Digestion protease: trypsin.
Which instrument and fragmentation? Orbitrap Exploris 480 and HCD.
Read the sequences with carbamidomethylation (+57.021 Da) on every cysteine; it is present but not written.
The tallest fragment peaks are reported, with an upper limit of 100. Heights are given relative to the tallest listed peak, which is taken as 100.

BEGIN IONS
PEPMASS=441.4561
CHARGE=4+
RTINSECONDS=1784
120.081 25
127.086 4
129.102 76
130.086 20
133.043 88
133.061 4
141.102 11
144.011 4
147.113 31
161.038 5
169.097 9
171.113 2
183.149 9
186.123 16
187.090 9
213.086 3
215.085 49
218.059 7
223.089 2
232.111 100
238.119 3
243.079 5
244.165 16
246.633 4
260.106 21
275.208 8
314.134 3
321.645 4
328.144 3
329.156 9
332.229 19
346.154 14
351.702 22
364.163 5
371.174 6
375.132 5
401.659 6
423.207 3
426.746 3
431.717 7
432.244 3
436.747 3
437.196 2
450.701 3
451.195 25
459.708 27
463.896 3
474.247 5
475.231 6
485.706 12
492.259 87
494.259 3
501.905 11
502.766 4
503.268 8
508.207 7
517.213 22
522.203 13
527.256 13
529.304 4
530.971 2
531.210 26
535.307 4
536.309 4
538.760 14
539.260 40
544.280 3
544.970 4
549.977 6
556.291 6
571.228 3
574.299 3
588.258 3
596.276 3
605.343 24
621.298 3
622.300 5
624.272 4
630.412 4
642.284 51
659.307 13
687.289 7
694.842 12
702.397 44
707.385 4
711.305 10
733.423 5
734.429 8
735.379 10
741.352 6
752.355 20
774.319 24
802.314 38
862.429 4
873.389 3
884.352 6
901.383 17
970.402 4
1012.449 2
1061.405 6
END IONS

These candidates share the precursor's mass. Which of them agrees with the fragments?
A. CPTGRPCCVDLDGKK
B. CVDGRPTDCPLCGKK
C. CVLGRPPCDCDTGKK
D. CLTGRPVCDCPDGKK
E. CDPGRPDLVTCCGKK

Answer: B, CVDGRPTDCPLCGKK.

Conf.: firm
Fragment ions:
| m/z | ion |
|---|---|
| 129.10 | y1-H2O+ |
| 130.09 | y1-NH3+ |
| 133.04 | a1+ |
| 147.11 | y1+ |
| 186.12 | GK internal |
| 218.06 | CG internal |
| 232.11 | a2+ |
| 238.12 | y4-NH3++ |
| 246.63 | y4++ |
| 260.11 | b2+ |
| 275.21 | y2+ |
| 314.13 | PTD internal |
| 329.16 | DGR internal |
| 332.23 | y3+ |
| 346.15 | CGK internal |
| 351.70 | y6++ |
| 371.17 | CPL internal |
| 375.13 | b3+ |
| 423.21 | y7-NH3++ |
| 431.72 | y7++ |
| 437.20 | p-NH3++++ |
| 451.20 | b8++ |
| 474.25 | y4-H2O+ |
| 475.23 | y4-NH3+ |
| 492.26 | y4+ |
| 501.91 | y13+++ |
| 522.20 | b9-H2O++ |
| 531.21 | b9++ |
| 556.29 | PLCGK internal |
| 571.23 | b5-NH3+ |
| 588.26 | b5+ |
| 605.34 | y5+ |
| 694.84 | y12++ |
| 702.40 | y6+ |
| 752.36 | y13++ |
| 862.43 | y7+ |
| 873.39 | a8+ |
| 884.35 | b8-NH3+ |
| 901.38 | b8+ |
| 1061.41 | b9+ |